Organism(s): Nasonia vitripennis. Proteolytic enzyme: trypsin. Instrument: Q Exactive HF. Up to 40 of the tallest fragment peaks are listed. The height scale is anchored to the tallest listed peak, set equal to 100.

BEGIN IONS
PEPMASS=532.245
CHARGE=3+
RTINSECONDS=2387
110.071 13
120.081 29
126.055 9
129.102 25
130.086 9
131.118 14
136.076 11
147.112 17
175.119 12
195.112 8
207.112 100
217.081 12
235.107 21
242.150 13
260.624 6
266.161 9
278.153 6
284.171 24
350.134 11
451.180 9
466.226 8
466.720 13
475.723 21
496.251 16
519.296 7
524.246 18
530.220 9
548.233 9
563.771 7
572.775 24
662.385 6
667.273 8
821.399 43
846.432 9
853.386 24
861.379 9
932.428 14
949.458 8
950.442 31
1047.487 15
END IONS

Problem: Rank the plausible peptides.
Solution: SFDTPPPPMEPDHK [very high, 99%]

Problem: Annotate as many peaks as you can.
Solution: 147.11 y1, 284.17 y2, 496.25 y4, 853.39 y7, 950.44 y8, 475.72 y8^2, 1047.49 y9, 524.25 y9^2, 572.78 y10^2, 235.11 b2, 350.13 b3, 451.18 b4, 548.23 b5, 129.10 y1-H2O, 130.09 y1-NH3, 266.16 y2-H2O, 932.43 y8-H2O, 466.72 y8-H2O^2, 563.77 y10-H2O^2, 530.22 b5-H2O, 207.11 a2, 195.11 int. PP, 217.08 int. DT, 667.27 int. PPMEPD, 110.07 imm(H), 120.08 imm(F)

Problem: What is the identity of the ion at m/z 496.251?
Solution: m/z 496.251, ion y4, the last 4 residues (PDHK), charge 1+.

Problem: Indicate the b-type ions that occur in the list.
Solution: b2, b3, b4 and b5.